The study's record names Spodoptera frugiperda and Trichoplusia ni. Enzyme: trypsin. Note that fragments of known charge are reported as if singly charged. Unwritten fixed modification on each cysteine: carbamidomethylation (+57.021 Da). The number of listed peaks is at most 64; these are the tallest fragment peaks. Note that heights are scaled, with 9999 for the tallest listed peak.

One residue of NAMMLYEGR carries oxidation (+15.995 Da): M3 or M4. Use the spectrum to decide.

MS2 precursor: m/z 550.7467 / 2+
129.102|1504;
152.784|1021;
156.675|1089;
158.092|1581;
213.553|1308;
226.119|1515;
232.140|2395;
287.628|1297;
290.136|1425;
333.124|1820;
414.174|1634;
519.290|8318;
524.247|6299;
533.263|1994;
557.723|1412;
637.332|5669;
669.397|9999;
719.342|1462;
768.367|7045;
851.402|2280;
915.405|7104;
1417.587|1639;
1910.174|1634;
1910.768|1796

b3 at 333.124 and y6 at 768.367 can be matched with the modification on M3, but not with it on M4. Site assignment: M3 (NAM(ox)MLYEGR).

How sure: 0.99
Annotation:
158.092 a2
232.140 y2
333.124 b3
524.247 y4
637.332 y5
768.367 y6
851.402 y7-CH4SO
915.405 y7